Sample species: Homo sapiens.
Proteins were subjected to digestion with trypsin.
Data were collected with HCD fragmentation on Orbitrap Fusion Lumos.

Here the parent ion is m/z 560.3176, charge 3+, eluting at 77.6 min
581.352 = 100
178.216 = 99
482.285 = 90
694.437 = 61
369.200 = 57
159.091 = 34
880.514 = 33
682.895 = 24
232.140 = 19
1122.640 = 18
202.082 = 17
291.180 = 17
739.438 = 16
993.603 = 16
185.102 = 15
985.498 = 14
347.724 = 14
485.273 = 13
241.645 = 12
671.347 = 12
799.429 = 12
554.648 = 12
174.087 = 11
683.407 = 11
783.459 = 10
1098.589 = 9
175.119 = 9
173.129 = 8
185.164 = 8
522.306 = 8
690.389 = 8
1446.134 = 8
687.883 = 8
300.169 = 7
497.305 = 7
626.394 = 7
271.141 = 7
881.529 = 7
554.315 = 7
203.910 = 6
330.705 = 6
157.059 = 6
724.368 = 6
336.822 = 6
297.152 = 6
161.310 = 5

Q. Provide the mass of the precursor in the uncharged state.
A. 1677.931 Da, from (m/z − 1.00728) × 3.

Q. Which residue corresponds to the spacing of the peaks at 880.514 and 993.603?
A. A gap of 113.089 fits leucine or isoleucine (L/I), residue mass 113.084.

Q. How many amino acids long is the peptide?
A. Residues: 13.

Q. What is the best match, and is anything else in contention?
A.
1. NSLK(gg)ELWLVIHGR (0.99)

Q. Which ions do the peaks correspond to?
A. imm(W) = 159.091; a2 = 174.087; y1 = 175.119; y3++ = 185.102; b2 = 202.082; y2 = 232.140; y4++ = 241.645; y5++ = 291.180; b3-H2O = 297.152; internal-LW = 300.169; y6++ = 347.724; y3 = 369.200; y4 = 482.285; internal-LK(gg)E = 485.273; y8++ = 497.305; y12+++ = 522.306; precursor-H2O+++ = 554.315; precursor-NH3+++ = 554.648; y5 = 581.352; internal-K(gg)ELW = 671.347; y10++ = 682.895; y6 = 694.437; y11++ = 739.438; b6 = 799.429; y7 = 880.514; b7 = 985.498; y8 = 993.603; b8 = 1098.589; y9 = 1122.640